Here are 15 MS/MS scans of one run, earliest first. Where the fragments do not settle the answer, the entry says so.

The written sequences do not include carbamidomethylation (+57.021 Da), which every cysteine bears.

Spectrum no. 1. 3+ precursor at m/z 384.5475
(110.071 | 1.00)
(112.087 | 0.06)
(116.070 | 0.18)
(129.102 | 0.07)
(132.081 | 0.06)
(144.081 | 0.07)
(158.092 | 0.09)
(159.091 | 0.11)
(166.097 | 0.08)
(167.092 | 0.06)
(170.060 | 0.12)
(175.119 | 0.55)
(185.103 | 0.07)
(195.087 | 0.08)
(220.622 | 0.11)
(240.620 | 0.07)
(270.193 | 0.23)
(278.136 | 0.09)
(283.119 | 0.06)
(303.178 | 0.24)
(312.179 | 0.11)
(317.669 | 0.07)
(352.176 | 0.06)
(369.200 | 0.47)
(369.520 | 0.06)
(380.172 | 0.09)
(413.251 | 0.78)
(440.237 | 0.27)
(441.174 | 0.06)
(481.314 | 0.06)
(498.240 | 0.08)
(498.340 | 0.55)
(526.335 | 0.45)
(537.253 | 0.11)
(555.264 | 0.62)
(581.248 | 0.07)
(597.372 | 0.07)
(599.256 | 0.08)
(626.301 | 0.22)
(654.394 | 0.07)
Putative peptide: RLE(me)LAGEGHR (90%)
Modifications: methylation on E3
Share of listed intensity explained: 76%
Cleavages seen: 8 of 9
Organism: Flavobacterium johnsoniae
Order taken from the database: R1-L2
Fragment assignments: immonium H at 110.07; immonium R-NH3 at 112.09; y1-NH3 at 158.09; internal GH-CO at 167.09; y1 at 175.12; y3++ at 185.10; internal GH at 195.09; y4-H2O++ at 240.62; b2 at 270.19; y5++ at 278.14; y2 at 312.18; y3-NH3 at 352.18; y3 at 369.20; b3 at 413.25; y4 at 498.24; a4 at 498.34; b4 at 526.34; y5-H2O at 537.25; y5 at 555.26; b5 at 597.37; y6 at 626.30; b6 at 654.39

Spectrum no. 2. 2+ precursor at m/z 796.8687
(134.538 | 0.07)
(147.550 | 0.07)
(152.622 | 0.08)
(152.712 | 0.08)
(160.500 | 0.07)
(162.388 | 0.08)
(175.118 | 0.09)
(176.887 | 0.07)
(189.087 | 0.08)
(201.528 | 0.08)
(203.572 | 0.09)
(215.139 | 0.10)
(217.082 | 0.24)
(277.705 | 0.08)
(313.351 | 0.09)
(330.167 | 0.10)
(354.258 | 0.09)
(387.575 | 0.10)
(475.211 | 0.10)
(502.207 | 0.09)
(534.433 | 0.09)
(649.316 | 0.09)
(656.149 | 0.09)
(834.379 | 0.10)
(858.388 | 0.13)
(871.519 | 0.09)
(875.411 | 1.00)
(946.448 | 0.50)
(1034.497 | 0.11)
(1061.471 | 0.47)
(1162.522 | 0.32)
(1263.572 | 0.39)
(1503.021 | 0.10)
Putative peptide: TDITTDAPETTE(me)ER (40%); else TDITTDAPETTEE(me)R (40%)
The doubt is over which residue is modified.
Organism: Flavobacterium johnsoniae
Fragment assignments (top candidate): y1 at 175.12; a2 at 189.09; internal IT at 215.14; b2 at 217.08; b3 at 330.17; y5 at 649.32; y7-NH3 at 858.39; y7 at 875.41; y8 at 946.45; y9 at 1061.47; y10 at 1162.52; y11 at 1263.57

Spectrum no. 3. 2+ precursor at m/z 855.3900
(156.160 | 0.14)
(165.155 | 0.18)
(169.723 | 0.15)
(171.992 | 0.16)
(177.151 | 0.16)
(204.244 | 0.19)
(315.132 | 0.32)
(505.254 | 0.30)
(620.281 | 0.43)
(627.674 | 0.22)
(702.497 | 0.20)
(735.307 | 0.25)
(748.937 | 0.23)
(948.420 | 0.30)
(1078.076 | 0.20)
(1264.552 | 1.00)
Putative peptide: GTSSITNTNVN(deam)DSWGR (90%)
Modifications: deamidation on N11
Share of listed intensity explained: 59%
Cleavages seen: 5 of 15
Organism: Flavobacterium johnsoniae
Order taken from the database: G1-I5, T6-T8, N9-V10, S13-R16
Fragment assignments: b4-H2O at 315.13; y4 at 505.25; y5 at 620.28; y6 at 735.31; y8 at 948.42; y11 at 1264.55

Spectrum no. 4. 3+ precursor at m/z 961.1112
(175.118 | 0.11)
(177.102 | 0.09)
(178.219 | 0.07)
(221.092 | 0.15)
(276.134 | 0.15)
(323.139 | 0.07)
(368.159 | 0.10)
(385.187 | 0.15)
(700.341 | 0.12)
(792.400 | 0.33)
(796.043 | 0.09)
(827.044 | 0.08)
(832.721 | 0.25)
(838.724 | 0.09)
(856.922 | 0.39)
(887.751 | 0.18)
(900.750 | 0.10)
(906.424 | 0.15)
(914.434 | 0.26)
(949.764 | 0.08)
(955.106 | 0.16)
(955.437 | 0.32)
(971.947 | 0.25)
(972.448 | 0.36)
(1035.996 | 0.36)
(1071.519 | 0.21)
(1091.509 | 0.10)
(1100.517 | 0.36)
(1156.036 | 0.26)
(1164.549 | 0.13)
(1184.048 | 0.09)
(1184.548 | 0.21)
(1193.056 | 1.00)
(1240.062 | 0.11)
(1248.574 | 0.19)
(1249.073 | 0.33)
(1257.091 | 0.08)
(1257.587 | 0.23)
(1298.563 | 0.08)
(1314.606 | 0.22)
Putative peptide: YGFQGQEKDDEIRGGEGNSINYTFR isolated at M+1 (99%)
Modifications: none
Share of listed intensity explained: 82%
Cleavages seen: 16 of 24
Organism: Flavobacterium johnsoniae
Order taken from the database: I12-R13, G15-E16, G17-I20, N21-F24
Fragment assignments: y1 at 175.12; b2 at 221.09; internal FQ at 276.13; b3 at 368.16; y5 at 700.34; y14++ at 792.40; y15++ at 856.92; y24+++ at 906.42; y16++ at 914.43; p-NH3+++ at 955.11; p-NH3+++ isotope at 955.44; y17++ at 971.95; y17++ isotope at 972.45; y18++ at 1036.00; y9 at 1071.52; y19-H2O++ at 1091.51; y19++ at 1100.52; y20-NH3++ at 1156.04; y20++ at 1164.55; y21-H2O++ at 1184.05; y21-NH3++ at 1184.55; y21++ at 1193.06; y22-NH3++ at 1248.57; y22-NH3++ isotope at 1249.07; y22++ at 1257.09; y11 at 1257.59; y12 at 1314.61

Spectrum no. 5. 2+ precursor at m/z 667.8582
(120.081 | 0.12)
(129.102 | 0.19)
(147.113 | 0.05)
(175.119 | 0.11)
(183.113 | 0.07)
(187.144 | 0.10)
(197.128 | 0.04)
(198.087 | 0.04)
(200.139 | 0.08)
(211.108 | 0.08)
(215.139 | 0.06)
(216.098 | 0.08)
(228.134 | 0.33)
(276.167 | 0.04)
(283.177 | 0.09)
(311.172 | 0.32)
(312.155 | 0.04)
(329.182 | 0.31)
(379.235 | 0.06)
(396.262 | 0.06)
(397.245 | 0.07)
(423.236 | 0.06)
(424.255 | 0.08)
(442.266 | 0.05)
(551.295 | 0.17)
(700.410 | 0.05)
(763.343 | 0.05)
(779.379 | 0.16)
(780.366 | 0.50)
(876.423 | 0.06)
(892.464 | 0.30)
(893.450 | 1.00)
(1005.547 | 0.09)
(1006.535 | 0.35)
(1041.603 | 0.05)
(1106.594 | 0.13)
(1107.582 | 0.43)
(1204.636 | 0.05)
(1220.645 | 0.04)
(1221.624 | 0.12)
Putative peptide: INTIINN(deam)QFTR (90%); else INTIIN(deam)NQFTR (5%)
The doubt is over which residue is modified.
Modifications: deamidation on N7
Share of listed intensity explained: 76%
Cleavages seen: 9 of 10
Organism: Flavobacterium johnsoniae
Order taken from the database: N6-N7
Fragment assignments (top candidate): immonium F at 120.08; y1 at 175.12; internal TI-CO at 187.14; internal TI-H2O at 197.13; internal NT-H2O at 198.09; a2 at 200.14; b2-NH3 at 211.11; internal TI at 215.14; internal NT at 216.10; b2 at 228.13; y2 at 276.17; b3-H2O at 311.17; b3-NH3 at 312.16; b3 at 329.18; y3 at 423.24; b4-H2O at 424.26; b4 at 442.27; y4 at 551.30; y6-NH3 at 763.34; y6 at 780.37; y7-NH3 at 876.42; y7 at 893.45; y8 at 1006.54; y9 at 1107.58; y10 at 1221.62

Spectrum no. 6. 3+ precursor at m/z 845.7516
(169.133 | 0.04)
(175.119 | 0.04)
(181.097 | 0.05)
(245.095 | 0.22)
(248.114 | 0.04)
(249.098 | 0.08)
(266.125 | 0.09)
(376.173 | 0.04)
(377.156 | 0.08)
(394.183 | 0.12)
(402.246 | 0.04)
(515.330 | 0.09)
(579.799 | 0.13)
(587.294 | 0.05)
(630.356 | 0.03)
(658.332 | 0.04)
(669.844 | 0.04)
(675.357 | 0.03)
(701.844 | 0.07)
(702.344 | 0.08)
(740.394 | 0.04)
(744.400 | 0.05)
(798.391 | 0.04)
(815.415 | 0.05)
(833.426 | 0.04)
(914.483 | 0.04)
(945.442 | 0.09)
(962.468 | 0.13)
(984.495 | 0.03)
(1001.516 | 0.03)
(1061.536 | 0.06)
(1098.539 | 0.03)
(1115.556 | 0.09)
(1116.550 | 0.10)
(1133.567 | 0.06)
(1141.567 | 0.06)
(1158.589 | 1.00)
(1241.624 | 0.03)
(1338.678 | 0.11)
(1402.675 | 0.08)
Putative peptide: QHQPLAGTVSNPM(ox)PVW(diox)NDIINR (60%); else QHQPLAGTVSNP(ox)MPVW(diox)NDIINR (30%)
The doubt is over which residue is modified.
Organism: Flavobacterium johnsoniae
Fragment assignments (top candidate): y1 at 175.12; internal PM(ox) at 245.10; b2-H2O at 248.11; b2-NH3 at 249.10; b2 at 266.13; b3-H2O at 376.17; b3-NH3 at 377.16; b3 at 394.18; y3 at 402.25; y4 at 515.33; y9++ at 579.80; b5-NH3 at 587.29; y5 at 630.36; b6-NH3 at 658.33; y11-CH4SO++ at 669.84; b6 at 675.36; y11++ at 701.84; y11++ isotope at 702.34; y6 at 744.40; b8-H2O at 815.42; b8 at 833.43; b9-H2O at 914.48; y7-NH3 at 945.44; y7 at 962.47; b10-H2O at 1001.52; y8 at 1061.54; b11-H2O at 1115.56; b11-NH3 at 1116.55; b11 at 1133.57; y9-NH3 at 1141.57; y9 at 1158.59; y10-CH4SO at 1241.62; y11-CH4SO at 1338.68; y11 at 1402.68

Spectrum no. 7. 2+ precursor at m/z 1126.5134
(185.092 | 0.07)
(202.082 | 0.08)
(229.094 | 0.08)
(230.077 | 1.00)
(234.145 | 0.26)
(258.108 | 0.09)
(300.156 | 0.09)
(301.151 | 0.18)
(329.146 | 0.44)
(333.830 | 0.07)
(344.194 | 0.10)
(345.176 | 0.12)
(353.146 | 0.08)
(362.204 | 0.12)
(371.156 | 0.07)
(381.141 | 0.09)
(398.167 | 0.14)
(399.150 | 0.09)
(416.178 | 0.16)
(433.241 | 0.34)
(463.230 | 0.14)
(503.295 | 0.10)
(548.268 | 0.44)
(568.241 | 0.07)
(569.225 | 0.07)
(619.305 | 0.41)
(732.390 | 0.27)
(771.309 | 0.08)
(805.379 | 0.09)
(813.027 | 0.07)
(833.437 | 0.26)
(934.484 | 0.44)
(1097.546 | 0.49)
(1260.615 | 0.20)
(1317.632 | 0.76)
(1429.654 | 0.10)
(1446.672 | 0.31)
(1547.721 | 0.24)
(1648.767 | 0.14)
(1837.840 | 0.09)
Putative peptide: N(deam)NVSSTTTEGYYTTLADAQSK (50%); else NN(deam)VSSTTTEGYYTTLADAQSK (50%)
The doubt is over which residue is modified.
Organism: Flavobacterium johnsoniae
Fragment assignments (top candidate): a2 at 202.08; b2 at 230.08; y2 at 234.15; internal ADA at 258.11; internal LAD at 300.16; a3 at 301.15; b3 at 329.15; y3-H2O at 344.19; y3-NH3 at 345.18; y3 at 362.20; b4-H2O at 398.17; b4-NH3 at 399.15; b4 at 416.18; y4 at 433.24; y5 at 548.27; y6 at 619.31; y7 at 732.39; y8 at 833.44; y9 at 934.48; y10 at 1097.55; y11 at 1260.62; y12 at 1317.63; y13-NH3 at 1429.65; y13 at 1446.67; y14 at 1547.72; y15 at 1648.77

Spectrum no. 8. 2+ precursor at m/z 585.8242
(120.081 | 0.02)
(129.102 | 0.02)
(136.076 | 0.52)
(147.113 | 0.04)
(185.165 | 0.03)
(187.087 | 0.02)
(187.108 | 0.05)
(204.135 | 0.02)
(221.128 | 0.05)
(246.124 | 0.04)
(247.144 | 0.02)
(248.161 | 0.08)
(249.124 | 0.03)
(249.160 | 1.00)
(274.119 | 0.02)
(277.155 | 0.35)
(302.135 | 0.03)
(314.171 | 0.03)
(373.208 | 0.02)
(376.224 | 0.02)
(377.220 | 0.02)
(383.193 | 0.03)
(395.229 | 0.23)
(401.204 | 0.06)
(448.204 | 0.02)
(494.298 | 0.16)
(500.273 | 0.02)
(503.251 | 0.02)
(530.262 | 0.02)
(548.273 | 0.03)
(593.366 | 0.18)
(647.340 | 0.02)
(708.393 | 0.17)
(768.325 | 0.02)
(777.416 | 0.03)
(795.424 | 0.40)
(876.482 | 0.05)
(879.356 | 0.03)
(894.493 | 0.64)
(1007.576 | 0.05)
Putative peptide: YIVSN(deam)VVFTK (99%)
Modifications: deamidation on N5
Share of listed intensity explained: 92%
Cleavages seen: 9 of 9
Organism: Flavobacterium johnsoniae
Order taken from the database: none
Fragment assignments: immonium F at 120.08; y1-H2O at 129.10; immonium Y at 136.08; y1 at 147.11; internal VS at 187.11; internal FT-CO at 221.13; internal VF at 247.14; y2 at 248.16; internal FT at 249.12; a2 at 249.16; b2 at 277.16; internal VSN(deam) at 302.14; internal N(deam)VV at 314.17; b3 at 376.22; y3-H2O at 377.22; y3 at 395.23; internal VSN(deam)V at 401.20; y4 at 494.30; y5 at 593.37; y6 at 708.39; y7-H2O at 777.42; y7 at 795.42; y8-H2O at 876.48; y8 at 894.49; y9 at 1007.58

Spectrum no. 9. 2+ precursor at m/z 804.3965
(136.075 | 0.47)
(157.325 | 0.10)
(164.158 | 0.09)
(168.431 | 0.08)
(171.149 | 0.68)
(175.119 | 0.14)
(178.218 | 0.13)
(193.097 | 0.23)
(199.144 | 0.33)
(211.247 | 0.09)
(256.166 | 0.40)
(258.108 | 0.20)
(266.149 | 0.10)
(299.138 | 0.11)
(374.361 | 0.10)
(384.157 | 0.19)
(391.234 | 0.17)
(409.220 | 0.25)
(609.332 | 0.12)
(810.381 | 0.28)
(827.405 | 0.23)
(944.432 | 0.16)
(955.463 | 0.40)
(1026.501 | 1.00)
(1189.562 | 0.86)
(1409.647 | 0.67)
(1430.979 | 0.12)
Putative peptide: VVGYYAQW(diox)SIYAR (90%)
Modifications: dioxidation on W8
Share of listed intensity explained: 78%
Cleavages seen: 9 of 12
Organism: Flavobacterium johnsoniae
Order taken from the database: S9-I10, Y11-A12
Fragment assignments: immonium Y at 136.08; a2 at 171.15; y1 at 175.12; b2 at 199.14; b3 at 256.17; internal GYY at 384.16; y3 at 409.22; y5 at 609.33; y6-NH3 at 810.38; y6 at 827.41; y7 at 955.46; y8 at 1026.50; y9 at 1189.56; y11 at 1409.65

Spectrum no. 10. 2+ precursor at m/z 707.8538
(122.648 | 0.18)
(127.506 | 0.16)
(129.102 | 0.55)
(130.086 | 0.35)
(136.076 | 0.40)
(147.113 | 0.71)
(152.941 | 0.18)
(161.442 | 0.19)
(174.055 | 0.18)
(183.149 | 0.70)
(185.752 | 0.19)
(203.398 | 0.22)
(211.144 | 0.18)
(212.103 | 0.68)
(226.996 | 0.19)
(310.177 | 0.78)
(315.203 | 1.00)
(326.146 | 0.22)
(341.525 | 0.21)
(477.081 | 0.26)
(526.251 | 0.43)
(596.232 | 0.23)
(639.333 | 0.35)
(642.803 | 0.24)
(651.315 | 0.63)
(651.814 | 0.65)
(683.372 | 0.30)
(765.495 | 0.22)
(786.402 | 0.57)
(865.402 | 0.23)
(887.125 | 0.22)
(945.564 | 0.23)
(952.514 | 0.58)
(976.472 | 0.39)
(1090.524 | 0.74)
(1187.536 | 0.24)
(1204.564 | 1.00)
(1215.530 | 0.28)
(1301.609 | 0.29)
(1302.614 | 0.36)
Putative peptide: IPNNW(kyn)FLSEYK (90%)
Modifications: oxidation to kynurenine on W5
Share of listed intensity explained: 64%
Cleavages seen: 8 of 10
Organism: Flavobacterium johnsoniae
Order taken from the database: N4-W5, S8-E9
Fragment assignments: y1-H2O at 129.10; y1-NH3 at 130.09; immonium Y at 136.08; y1 at 147.11; a2 at 183.15; b2 at 211.14; internal PN at 212.10; y2 at 310.18; internal PNN at 326.15; y4 at 526.25; y5 at 639.33; y10-NH3++ at 642.80; y10++ at 651.32; y10++ isotope at 651.81; y6 at 786.40; y8 at 1090.52; y9-NH3 at 1187.54; y9 at 1204.56; y10 at 1301.61; y10 isotope at 1302.61

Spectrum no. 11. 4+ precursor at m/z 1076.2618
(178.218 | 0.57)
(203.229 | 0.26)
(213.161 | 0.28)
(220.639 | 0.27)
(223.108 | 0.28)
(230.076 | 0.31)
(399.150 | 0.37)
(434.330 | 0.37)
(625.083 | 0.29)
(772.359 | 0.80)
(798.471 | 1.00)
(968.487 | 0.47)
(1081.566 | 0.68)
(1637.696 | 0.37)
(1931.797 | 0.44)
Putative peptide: SAIRDNDPVIFMESEQM(ox)YGDKGEVPDGEYTIPLGVADVK isolated at M+1 (30%); else SAIRDNDPVIFM(ox)ESEQMYGDKGEVPDGEYTIPLGVADVK isolated at M+1 (30%)
The doubt is over which residue is modified.
Fragment assignments (top candidate): internal VI at 213.16; internal DN at 230.08; internal PDGE at 399.15; b7 at 772.36; y8 at 798.47; b9 at 968.49; b10 at 1081.57

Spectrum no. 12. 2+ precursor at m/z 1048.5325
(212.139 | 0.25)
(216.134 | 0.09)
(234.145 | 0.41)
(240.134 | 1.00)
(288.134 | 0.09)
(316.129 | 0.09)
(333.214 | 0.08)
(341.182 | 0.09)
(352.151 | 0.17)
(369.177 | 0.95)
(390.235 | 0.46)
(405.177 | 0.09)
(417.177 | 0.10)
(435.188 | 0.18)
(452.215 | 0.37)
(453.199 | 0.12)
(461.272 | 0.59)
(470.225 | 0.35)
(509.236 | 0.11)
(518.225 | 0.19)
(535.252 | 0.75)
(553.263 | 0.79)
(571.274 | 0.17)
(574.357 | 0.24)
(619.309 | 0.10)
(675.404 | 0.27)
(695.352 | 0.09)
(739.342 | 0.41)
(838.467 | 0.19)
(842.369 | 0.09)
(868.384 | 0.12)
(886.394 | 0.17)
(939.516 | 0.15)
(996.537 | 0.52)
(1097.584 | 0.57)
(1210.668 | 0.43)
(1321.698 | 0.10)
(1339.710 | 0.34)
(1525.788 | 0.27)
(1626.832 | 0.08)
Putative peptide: (+26)-VNETTWELTGTYTIAGVSK (85%)
Modifications: an acetaldehyde adduct on the N-terminus
Share of listed intensity explained: 88%
Cleavages seen: 16 of 18
Organism: Flavobacterium johnsoniae
Order taken from the database: V1-N2, S18-K19
Fragment assignments: a2 at 212.14; y2-H2O at 216.13; y2 at 234.15; b2 at 240.13; internal TW at 288.13; internal WE at 316.13; y3 at 333.21; a3 at 341.18; b3-NH3 at 352.15; b3 at 369.18; y4 at 390.24; internal TWE at 417.18; b4-H2O at 452.22; b4-NH3 at 453.20; y5 at 461.27; b4 at 470.23; internal ETTW at 518.23; b5-H2O at 553.26; b5 at 571.27; y6 at 574.36; y7 at 675.40; b6-H2O at 739.34; y8 at 838.47; b7-H2O at 868.38; b7 at 886.39; y9 at 939.52; y10 at 996.54; y11 at 1097.58; y12 at 1210.67; y13-H2O at 1321.70; y13 at 1339.71; y14 at 1525.79; y15 at 1626.83

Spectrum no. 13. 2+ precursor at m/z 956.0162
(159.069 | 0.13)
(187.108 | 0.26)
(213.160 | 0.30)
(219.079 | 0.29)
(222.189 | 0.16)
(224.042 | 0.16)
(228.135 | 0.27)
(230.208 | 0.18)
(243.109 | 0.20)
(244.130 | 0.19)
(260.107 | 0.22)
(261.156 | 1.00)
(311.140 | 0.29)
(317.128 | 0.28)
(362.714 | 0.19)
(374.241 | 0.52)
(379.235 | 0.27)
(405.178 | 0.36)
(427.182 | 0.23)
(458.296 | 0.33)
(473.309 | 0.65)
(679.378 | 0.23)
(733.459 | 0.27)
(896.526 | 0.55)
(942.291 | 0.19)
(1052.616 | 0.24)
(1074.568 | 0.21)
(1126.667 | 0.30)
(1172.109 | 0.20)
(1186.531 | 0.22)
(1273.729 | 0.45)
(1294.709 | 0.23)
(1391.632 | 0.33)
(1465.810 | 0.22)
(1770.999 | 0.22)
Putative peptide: VSMQGLNQGVYFLVINK isolated at M+1 (99%)
Modifications: none
Share of listed intensity explained: 41%
Cleavages seen: 8 of 16
Organism: Flavobacterium johnsoniae
Order taken from the database: V1-S2, M3-L6, N7-Q8, G9-V10, F12-L13, N16-K17
Fragment assignments: b2 at 187.11; y2-NH3 at 244.13; y2 at 261.16; internal MQG at 317.13; y3 at 374.24; y4 at 473.31; y6 at 733.46; y7 at 896.53; y9 at 1052.62; y11 at 1294.71

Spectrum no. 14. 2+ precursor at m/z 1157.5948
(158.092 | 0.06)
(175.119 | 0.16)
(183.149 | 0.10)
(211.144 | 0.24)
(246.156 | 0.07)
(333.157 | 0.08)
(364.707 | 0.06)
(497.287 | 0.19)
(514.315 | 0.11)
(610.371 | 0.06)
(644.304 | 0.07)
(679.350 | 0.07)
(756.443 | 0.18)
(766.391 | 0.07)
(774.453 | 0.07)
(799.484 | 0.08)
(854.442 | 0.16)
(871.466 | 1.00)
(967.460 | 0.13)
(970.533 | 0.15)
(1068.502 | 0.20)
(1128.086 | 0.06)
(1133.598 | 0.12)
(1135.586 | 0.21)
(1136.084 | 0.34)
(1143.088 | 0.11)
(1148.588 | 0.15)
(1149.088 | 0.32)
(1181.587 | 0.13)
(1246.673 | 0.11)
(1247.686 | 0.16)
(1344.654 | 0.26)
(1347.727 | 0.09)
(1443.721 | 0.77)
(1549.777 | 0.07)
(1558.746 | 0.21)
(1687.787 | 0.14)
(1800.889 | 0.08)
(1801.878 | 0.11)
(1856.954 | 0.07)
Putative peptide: (+26)-IAFRLEDVYLTSNSTFANAR (90%)
Modifications: an acetaldehyde adduct on the N-terminus
Share of listed intensity explained: 82%
Cleavages seen: 12 of 19
Organism: Flavobacterium johnsoniae
Order taken from the database: I1-A2, F3-R4, S12-S14, T15-N18
Fragment assignments: y1-NH3 at 158.09; y1 at 175.12; a2 at 183.15; b2 at 211.14; y2 at 246.16; internal FAN at 333.16; b4-NH3 at 497.29; b4 at 514.32; b5-NH3 at 610.37; y6 at 679.35; b6 at 756.44; b7-NH3 at 854.44; b7 at 871.47; y9 at 967.46; b8 at 970.53; y10 at 1068.50; b9 at 1133.60; p-H2O++ at 1148.59; p-NH3++ at 1149.09; y11 at 1181.59; b10 at 1246.67; b10 isotope at 1247.69; y12 at 1344.65; b11 at 1347.73; y13 at 1443.72; y14 at 1558.75; y15 at 1687.79; y16 at 1800.89; y16 isotope at 1801.88

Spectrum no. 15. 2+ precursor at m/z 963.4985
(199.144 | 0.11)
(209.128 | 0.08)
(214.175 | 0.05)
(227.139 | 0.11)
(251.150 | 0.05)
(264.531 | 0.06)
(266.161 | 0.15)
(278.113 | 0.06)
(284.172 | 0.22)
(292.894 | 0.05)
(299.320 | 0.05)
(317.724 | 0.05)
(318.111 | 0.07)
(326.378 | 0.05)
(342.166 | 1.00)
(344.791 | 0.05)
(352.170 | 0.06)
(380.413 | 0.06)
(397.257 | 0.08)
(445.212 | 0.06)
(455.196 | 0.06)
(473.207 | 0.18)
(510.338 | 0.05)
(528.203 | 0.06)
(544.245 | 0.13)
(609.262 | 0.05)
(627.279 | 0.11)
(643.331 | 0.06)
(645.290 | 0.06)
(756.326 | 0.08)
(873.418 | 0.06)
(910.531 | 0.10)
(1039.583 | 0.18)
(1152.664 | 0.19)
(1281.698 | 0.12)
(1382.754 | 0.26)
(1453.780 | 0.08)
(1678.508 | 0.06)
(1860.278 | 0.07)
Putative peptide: (ac)-LADMATEIEASELLLHK (90%)
Modifications: acetylation on the N-terminus
Share of listed intensity explained: 80%
Cleavages seen: 11 of 16
Organism: Flavobacterium johnsoniae
Order taken from the database: L1-A2, A10-L13, H16-K17
Fragment assignments: a2 at 199.14; b2-H2O at 209.13; b2 at 227.14; internal LH at 251.15; y2-H2O at 266.16; y2 at 284.17; internal ADM at 318.11; b3 at 342.17; y3 at 397.26; a4 at 445.21; b4-H2O at 455.20; b4 at 473.21; y4 at 510.34; b5 at 544.25; b6-H2O at 627.28; b6 at 645.29; b7-H2O at 756.33; y8 at 910.53; y9 at 1039.58; y10 at 1152.66; y11 at 1281.70; y12 at 1382.75; y13 at 1453.78

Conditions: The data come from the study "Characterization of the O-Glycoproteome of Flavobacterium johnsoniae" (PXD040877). The analysed material came from Flavobacterium johnsoniae UW101. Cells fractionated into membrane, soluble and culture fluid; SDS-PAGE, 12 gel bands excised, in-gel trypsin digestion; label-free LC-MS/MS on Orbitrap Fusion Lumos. Experimental condition: strain: UW101; extract: SDS-PAGE gel bands, trypsin digest. Protease used: trypsin. Instrument: Orbitrap Fusion Lumos.